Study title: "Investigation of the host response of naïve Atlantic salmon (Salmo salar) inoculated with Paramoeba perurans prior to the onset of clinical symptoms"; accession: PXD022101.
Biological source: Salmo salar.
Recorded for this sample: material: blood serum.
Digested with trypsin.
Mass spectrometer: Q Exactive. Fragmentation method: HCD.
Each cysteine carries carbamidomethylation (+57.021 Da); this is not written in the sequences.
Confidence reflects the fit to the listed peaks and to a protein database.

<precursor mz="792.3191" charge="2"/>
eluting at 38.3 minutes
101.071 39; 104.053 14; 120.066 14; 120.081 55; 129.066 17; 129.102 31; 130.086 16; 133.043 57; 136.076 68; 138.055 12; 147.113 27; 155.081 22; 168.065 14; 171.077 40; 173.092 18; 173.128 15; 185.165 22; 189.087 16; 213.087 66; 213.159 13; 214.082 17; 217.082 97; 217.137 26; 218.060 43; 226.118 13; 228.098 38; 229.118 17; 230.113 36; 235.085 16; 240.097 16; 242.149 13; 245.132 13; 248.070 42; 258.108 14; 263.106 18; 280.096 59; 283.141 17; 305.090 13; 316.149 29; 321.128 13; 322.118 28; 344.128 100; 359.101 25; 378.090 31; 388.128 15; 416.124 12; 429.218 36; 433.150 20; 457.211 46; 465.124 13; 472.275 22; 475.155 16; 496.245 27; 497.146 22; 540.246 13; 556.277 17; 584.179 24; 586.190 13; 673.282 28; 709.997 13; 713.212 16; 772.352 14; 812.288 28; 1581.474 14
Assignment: TDVPDMIVESCGCT (99%)
Molecular formula: C62H102N16O26S3
Calculated monoisotopic mass: 1582.6313 Da
Share of listed intensity explained: 22%
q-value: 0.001
Measured neutral mass: 1582.624 Da
Order taken from the database: T1-D2, P4-I7, V8-E9, C11-G12
Interpreted peaks:
120.066  y1
280.096  y2
497.146  y4
584.179  y5
812.288  y7
217.082  b2
316.149  b3
772.352  b7
189.087  a2
104.053  immonium M
133.043  immonium C(cam)